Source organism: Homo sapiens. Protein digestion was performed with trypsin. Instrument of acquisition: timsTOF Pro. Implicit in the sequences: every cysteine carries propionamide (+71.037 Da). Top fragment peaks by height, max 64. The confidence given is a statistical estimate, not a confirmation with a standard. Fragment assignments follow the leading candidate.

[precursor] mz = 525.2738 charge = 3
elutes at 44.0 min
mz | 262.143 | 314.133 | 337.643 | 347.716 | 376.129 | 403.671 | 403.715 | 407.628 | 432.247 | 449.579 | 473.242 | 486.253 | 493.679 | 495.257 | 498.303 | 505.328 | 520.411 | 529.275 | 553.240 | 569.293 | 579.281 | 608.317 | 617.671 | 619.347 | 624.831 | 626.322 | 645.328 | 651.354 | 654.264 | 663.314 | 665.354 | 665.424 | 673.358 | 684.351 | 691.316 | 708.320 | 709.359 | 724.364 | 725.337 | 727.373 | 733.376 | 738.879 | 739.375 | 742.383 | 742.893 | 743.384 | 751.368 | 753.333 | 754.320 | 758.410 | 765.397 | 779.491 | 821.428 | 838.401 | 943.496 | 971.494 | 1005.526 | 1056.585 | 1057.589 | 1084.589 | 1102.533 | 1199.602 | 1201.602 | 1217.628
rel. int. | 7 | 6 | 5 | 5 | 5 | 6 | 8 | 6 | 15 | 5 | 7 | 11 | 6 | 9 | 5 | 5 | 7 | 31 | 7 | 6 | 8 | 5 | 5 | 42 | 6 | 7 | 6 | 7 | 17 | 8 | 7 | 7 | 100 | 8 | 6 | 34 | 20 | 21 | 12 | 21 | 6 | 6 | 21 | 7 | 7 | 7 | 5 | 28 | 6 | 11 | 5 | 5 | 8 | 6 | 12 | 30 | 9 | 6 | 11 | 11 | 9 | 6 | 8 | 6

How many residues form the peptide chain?
It has 14 residues.

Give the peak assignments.
y2 (262.143) | int. PFID (473.242) | b5 (569.293) | y5 (619.347) | y11²⁺ (624.831) | int. PSRPST (626.322) | y12²⁺ (673.358) | y13²⁺ (738.879) | y7 (821.428) | y9 (1005.526) | b11 (1199.602)

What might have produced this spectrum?
PMPSRPSTTPFIDK (0.99)

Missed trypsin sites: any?
None were missed.

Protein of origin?
Microtubule-associated protein 4 (MAP4, P27816), residues 893 to 906.

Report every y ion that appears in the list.
y2, y5, y7, y9, y11, y12 and y13.